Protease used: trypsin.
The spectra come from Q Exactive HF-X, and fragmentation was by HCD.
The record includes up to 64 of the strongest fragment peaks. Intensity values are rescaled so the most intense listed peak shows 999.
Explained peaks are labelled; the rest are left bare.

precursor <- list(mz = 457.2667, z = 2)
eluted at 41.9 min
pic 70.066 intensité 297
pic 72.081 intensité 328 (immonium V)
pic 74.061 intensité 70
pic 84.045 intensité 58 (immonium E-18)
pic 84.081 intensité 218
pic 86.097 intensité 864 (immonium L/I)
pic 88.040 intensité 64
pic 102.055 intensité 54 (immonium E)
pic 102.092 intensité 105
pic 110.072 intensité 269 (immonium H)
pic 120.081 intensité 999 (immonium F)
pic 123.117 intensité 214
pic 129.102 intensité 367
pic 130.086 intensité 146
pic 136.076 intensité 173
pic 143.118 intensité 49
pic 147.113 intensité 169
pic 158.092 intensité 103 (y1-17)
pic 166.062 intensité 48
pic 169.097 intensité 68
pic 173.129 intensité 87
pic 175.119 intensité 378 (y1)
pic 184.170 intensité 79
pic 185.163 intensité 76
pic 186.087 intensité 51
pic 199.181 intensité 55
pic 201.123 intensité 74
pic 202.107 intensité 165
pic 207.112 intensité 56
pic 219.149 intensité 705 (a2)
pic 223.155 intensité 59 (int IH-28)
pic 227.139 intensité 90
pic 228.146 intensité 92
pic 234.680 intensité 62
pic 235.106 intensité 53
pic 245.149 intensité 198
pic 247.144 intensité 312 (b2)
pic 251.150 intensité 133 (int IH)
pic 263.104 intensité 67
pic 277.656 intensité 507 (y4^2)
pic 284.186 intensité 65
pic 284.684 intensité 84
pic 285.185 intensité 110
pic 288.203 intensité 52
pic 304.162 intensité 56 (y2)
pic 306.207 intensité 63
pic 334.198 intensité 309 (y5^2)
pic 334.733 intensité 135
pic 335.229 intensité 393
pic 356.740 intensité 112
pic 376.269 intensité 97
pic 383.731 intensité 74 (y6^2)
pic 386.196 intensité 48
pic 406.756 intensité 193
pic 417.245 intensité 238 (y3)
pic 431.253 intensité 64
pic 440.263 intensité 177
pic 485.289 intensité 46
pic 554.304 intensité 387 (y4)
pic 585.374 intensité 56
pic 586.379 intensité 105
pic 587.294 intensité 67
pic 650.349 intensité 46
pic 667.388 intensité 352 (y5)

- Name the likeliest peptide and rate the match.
  FVIHIER, high, 99%

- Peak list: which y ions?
  y1, y2, y3, y4, y5 and y6.

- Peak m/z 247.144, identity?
  The ion b2 accounts for m/z 247.144: the first 2 residues (FV), charge 1+.

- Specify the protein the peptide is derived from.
  50S ribosomal protein L24, chloroplastic (Esi_0091_0005, D7G8N0), residues 103 to 109.

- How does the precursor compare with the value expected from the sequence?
  Taking 457.2663 as the calculated m/z, the error equals +0.8 ppm.